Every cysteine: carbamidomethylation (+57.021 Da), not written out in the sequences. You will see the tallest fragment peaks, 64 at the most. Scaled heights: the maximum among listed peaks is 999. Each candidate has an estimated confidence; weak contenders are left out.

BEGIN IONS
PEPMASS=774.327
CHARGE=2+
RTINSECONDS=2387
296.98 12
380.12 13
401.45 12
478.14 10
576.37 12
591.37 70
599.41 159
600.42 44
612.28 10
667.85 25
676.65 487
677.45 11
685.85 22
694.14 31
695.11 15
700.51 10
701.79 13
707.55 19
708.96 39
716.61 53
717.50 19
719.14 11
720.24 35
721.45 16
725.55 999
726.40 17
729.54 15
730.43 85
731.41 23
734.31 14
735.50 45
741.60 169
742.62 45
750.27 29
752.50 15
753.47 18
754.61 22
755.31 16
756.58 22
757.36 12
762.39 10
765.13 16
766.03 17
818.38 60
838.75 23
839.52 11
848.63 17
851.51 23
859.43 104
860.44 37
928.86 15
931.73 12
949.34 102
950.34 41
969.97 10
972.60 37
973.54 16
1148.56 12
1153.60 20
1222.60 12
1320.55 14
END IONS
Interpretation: RAS[Phospho]T[Phospho]IEMPQQAR
Confidence: 99%
Mods: phosphorylation on S3 and phosphorylation on T4 | Molecular formula: C56H100N20O25P2S | Theoretical neutral mass: 1546.6364 Da | Bonds covered: 4 of 11 | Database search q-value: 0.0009 | From protein: Phospholamban (Pln, P61014)
Fragment annotation: 599.41 (y(5)+); 730.43 (y(6)+ +M); 859.43 (y(7)+ +E); 972.60 (y(8)+ +I); 818.38 (b(6)+); 949.34 (b(7)+ +M); 1222.60 (y(10)-H3PO4+); 591.37 (b(5)-H3PO4+); 720.24 (b(6)-H3PO4+); 851.51 (b(7)-H3PO4+); 725.55 (p-H3PO4++); 600.42 (y(5)+ 13C); 731.41 (y(6)+ 13C); 860.44 (y(7)+ 13C); 950.34 (b(7)+ 13C); 973.54 (y(8)+ 13C)

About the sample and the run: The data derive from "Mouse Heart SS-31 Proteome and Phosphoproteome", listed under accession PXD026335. Organism: Mus musculus. Conditions of this sample: material: heart; extract: phosphopeptide enrichment (Fe-IMAC); method: LTQ Orbitrap Velos, CID ion trap MS/MS. The enzyme used for digestion was trypsin. MS/MS fragmentation: CID. Fragment tolerance: 0.5 m/z.